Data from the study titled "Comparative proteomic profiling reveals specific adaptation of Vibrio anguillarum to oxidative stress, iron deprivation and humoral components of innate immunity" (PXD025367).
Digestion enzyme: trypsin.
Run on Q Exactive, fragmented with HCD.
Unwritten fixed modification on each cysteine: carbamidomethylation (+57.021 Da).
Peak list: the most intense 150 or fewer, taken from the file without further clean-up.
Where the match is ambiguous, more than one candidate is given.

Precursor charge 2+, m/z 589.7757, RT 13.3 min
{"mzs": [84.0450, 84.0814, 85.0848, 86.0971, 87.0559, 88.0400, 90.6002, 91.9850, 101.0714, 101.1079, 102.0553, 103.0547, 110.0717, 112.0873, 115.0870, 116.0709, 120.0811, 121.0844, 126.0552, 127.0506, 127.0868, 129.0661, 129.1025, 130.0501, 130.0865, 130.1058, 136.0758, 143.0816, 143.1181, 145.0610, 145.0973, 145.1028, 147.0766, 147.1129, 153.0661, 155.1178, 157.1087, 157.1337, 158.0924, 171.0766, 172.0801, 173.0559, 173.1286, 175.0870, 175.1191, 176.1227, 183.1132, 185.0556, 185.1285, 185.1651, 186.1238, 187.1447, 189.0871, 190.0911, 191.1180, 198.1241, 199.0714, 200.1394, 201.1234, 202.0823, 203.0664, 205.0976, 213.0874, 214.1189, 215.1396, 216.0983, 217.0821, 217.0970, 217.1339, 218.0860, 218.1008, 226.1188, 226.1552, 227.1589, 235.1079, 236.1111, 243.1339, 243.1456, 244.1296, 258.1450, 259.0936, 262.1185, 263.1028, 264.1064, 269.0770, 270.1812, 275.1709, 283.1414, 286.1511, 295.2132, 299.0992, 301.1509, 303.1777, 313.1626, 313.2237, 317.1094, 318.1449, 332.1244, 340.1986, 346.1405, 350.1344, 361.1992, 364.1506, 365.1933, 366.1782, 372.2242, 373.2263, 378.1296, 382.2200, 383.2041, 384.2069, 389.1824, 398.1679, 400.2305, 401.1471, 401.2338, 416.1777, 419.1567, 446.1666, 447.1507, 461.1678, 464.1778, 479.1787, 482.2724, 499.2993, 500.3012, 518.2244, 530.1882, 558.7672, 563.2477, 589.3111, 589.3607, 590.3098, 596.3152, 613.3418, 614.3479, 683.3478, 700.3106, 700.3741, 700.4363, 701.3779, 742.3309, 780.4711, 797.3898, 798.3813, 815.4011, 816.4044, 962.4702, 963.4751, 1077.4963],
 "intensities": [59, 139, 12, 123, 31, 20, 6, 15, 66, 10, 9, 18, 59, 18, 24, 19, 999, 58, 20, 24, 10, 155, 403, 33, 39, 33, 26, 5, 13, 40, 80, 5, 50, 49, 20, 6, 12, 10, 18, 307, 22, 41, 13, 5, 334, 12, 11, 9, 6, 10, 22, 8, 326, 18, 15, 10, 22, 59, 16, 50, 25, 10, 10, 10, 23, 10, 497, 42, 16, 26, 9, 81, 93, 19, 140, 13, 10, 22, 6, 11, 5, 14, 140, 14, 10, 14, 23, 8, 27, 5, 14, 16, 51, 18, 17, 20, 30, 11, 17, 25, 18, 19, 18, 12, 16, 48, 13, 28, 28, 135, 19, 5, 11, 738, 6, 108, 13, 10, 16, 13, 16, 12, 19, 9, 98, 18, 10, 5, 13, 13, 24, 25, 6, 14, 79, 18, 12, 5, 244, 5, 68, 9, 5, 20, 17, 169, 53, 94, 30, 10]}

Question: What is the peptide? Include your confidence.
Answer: TDFDSNVPQR (prob. 0.99)

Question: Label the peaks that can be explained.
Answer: 84.0450 is immonium Q-NH3; 87.0559 is immonium N; 88.0400 is immonium D; 101.0714 is immonium Q; 112.0873 is immonium R-NH3; 120.0811 is immonium F; 121.0844 is immonium F 13C; 157.1087 is y1-H2O; 158.0924 is y1-NH3; 175.1191 is y1; 176.1227 is y1 13C; 185.0556 is DS-H2O internal; 186.1238 is NV-CO internal; 189.0871 is a2; 190.0911 is a2 13C; 198.1241 is PQ-CO internal; 199.0714 is b2-H2O; 202.0823 is SN internal; 203.0664 is DS internal; 214.1189 is NV internal; 217.0821 is b2; 218.0860 is b2 13C; 226.1188 is PQ internal; 235.1079 is DF-CO internal; 236.1111 is DF-CO internal 13C; 263.1028 is DF internal; 264.1064 is DF internal 13C; 283.1414 is SNV-H2O internal; 286.1511 is y2-NH3; 299.0992 is DSN-H2O internal; 301.1509 is SNV internal; 303.1777 is y2; 317.1094 is DSN internal; 332.1244 is FDS-H2O internal; 346.1405 is b3-H2O; 350.1344 is FDS internal; 364.1506 is b3; 378.1296 is DFD internal; 382.2200 is y3-H2O; 383.2041 is y3-NH3; 384.2069 is y3-NH3 13C; 400.2305 is y3; 401.2338 is y3 13C; 416.1777 is DSNV internal; 461.1678 is b4-H2O; 464.1778 is FDSN internal; 479.1787 is b4; 482.2724 is y4-NH3; 499.2993 is y4; 500.3012 is y4 13C; 596.3152 is y5-NH3; 613.3418 is y5; 614.3479 is y5 13C; 683.3478 is y6-NH3; 700.3741 is y6; 701.3779 is y6 13C; 797.3898 is y7-H2O; 798.3813 is y7-NH3; 815.4011 is y7; 816.4044 is y7 13C; 962.4702 is y8; 963.4751 is y8 13C; 1077.4963 is y9

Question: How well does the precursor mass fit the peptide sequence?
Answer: +0.4 ppm, based on a calculated m/z of 589.7755.

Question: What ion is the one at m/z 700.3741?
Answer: That peak, m/z 700.3741, is y6: the last 6 residues (SNVPQR), charge 1+.